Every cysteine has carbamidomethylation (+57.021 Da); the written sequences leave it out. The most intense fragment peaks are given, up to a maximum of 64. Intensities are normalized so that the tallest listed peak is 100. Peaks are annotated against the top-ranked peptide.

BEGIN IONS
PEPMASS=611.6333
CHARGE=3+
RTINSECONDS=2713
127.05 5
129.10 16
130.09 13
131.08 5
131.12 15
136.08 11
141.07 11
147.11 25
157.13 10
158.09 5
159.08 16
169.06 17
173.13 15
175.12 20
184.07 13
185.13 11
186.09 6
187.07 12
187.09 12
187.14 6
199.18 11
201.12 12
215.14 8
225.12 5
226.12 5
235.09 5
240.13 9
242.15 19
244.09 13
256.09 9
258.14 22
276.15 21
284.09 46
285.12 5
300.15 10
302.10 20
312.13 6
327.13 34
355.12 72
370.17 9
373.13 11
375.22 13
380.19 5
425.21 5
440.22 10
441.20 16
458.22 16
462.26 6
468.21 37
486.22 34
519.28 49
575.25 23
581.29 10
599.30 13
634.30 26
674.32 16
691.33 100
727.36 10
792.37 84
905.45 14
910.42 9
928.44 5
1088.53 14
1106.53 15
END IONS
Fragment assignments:
  147.11 y1
  276.15 y2
  375.22 y3
  462.26 y4
  519.28 y5
  634.30 y6
  691.33 y7
  792.37 y8
  905.45 y9
  1106.53 y12
  187.07 b2
  302.10 b3
  373.13 b4
  486.22 b5
  599.30 b6
  727.36 b7
  928.44 b10
  129.10 y1-H2O
  130.09 y1-NH3
  258.14 y2-H2O
  1088.53 y12-H2O
  169.06 b2-H2O
  284.09 b3-H2O
  355.12 b4-H2O
  468.21 b5-H2O
  581.29 b6-H2O
  910.42 b10-H2O
  159.08 a2
  458.22 a5
  157.13 internal AL-CO
  158.09 internal QG-CO
  173.13 internal SL-CO
  185.13 internal AL
  186.09 internal QG
  187.14 internal LT-CO
  201.12 internal SL
  215.14 internal LT
  242.15 internal LQ
  244.09 internal GDA
  300.15 internal DAL
Best hit: EGDALLQGGSLTGN[+0.9840]GSVEK
Est. probability: 99%
Modified residues: deamidation on N14
Formula: C75H125N21O32
Theoretical neutral mass: 1831.8800 Da
Error: -1.0 ppm
Intensity explained: 77%
Bond coverage: 15 of 18
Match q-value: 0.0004
Organism: Escherichia coli
Order taken from the database: E1-G2, G8-S10

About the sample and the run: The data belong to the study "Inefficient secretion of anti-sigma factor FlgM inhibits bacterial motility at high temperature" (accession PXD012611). Taxon: Escherichia coli. Digested with trypsin. The peptides were measured on Q Exactive.